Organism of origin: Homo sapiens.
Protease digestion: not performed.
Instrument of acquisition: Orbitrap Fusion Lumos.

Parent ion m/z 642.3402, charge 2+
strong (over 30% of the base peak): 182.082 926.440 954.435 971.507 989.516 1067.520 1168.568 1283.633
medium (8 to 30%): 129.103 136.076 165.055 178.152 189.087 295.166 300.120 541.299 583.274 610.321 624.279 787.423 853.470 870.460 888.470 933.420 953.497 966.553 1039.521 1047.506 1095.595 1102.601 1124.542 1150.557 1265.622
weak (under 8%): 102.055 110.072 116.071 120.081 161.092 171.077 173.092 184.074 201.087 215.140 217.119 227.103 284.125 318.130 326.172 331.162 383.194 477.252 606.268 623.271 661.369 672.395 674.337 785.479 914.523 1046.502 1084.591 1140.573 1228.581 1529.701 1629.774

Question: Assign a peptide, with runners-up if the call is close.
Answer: TSELDKLTTLY
P(correct): 0.99

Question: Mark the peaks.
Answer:
182.082 y1+
295.166 y2+
853.470 y7+
966.553 y8+
1095.595 y9+
189.087 b2+
318.130 b3+
674.337 b6+
787.423 b7+
888.470 b8+
989.516 b9+
1102.601 b10+
171.077 b2-H2O+
300.120 b3-H2O+
870.460 b8-H2O+
971.507 b9-H2O+
1084.591 b10-H2O+
161.092 a2+
102.055 E immonium
136.076 Y immonium

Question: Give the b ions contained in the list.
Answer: b2, b3, b6, b7, b8, b9 and b10.

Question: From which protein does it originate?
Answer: Serine/threonine-protein kinase MRCK alpha (CDC42BPA, Q5VT25), residues 780 to 790.

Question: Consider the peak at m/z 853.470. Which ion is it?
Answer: m/z 853.470 is y7+: the last 7 residues (DKLTTLY), charge 1+.